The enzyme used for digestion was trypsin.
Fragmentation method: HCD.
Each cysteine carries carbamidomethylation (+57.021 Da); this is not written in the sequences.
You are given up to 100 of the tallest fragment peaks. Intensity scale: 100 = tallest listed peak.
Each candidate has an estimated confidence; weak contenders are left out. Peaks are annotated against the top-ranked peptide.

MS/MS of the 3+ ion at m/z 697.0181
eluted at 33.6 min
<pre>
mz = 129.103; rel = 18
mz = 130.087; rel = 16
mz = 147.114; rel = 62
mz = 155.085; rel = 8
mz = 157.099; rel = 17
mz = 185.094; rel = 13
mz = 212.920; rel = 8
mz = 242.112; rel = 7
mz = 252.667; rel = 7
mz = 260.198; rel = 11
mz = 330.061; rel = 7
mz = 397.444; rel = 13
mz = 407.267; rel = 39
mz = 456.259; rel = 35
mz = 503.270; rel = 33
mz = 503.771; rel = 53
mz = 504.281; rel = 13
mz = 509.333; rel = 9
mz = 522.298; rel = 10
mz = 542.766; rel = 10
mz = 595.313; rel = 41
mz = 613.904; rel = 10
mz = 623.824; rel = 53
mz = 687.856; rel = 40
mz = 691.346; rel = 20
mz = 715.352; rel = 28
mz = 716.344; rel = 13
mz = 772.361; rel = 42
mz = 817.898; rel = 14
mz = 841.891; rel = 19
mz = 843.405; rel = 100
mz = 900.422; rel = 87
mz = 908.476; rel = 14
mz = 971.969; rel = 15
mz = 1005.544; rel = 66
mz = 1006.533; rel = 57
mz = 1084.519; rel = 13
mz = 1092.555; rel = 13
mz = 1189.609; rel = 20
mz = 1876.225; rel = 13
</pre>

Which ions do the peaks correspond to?
  129.103 y1-18
  130.087 y1-17
  147.114 y1
  155.085 internal GP
  157.099 internal PS-28
  185.094 internal PS
  260.198 y2
  407.267 y3
  456.259 b4
  503.270 y8(2+)
  504.281 y4-18
  522.298 y4
  542.766 b12(2+)
  595.313 y10(2+)
  623.824 y11(2+)
  687.856 y13(2+)
  691.346 prec-17(3+)
  715.352 b7
  772.361 b8
  841.891 b17(2+)
  843.405 b9
  900.422 b10
  908.476 y7
  971.969 b19(2+)
  1005.544 y8
  1084.519 b12
  1092.555 y9
  1189.609 y10

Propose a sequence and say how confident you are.
RLADSGDGAGPSPEEKDFLK (99%)

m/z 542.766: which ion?
The peak at m/z 542.766 is b12(2+): the first 12 residues (RLADSGDGAGPS), charge 2+.